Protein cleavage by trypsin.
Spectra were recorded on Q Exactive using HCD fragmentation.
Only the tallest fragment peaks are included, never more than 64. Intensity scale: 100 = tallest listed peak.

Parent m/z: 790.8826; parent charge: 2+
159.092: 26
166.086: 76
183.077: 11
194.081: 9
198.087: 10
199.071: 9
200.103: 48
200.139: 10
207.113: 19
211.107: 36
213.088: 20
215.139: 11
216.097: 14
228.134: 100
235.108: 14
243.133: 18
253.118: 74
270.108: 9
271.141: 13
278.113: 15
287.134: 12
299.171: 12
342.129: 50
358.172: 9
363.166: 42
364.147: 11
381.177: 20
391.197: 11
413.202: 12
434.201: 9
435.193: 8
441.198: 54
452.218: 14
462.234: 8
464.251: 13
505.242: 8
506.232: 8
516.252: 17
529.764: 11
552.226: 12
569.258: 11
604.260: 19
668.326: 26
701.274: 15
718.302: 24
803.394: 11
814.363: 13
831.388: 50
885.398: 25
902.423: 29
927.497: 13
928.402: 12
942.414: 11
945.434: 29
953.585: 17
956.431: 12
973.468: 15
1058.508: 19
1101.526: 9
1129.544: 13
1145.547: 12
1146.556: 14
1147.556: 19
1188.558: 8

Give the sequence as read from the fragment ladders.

The precursor is at m/z 790.8826, its charge is 2+, and its neutral mass is 1579.751 Da.

For the y series, read from the C-terminus and start from water plus a proton (19.018):
y1 166.086: +147.068 = F
y2 253.118: +87.032 = S
y3 381.177: +128.059 = Q
y4 452.218: +71.041 = A
MH+ - last y ion: 1128.54 = an open gap

b series | from N-terminus | start H+ (1.007):
b2 228.134: +227.127 = possibly A + R, or L/I + N, or Q + V
b ion 569.258: +341.124 = an open gap
b ion 668.326: +99.068 = V
b ion 831.388: +163.062 = Y
b ion 945.434: +114.046 = N
b ion 1058.508: +113.074 = L/I
b ion 1129.544: +71.036 = A

Sequence with mass gaps: [gap 227.127][gap 341.124]VYNLAAQSF. Read L as L or I.

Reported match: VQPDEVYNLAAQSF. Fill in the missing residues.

The gap of 227.127 is VQ, calculated 227.127.
The gap of 341.124 is PDE, calculated 341.122.
The peptide's calculated mass is 1579.752 Da.

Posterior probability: 0.99
Fragment matches: 166.086 y1+ | 198.087 int QS-H2O | 200.103 int AQ | 200.139 a2+ | 211.107 b2-NH3+ | 213.088 int PD | 216.097 int QS | 228.134 b2+ | 235.108 y2-H2O+ | 253.118 y2+ | 271.141 int AAQ | 278.113 int YN | 287.134 int AQS | 299.171 int NLA | 342.129 int PDE | 358.172 int AAQS | 363.166 y3-H2O+ | 364.147 y3-NH3+ | 381.177 y3+ | 391.197 int YNL | 434.201 y4-H2O+ | 441.198 int PDEV | 452.218 y4+ | 462.234 int YNLA | 505.242 y5-H2O+ | 552.226 b5-NH3+ | 569.258 b5+ | 604.260 int PDEVY | 668.326 b6+ | 718.302 int PDEVYN | 803.394 a7+ | 814.363 b7-NH3+ | 831.388 b7+ | 928.402 b8-NH3+ | 945.434 b8+ | 1058.508 b9+ | 1129.544 b10+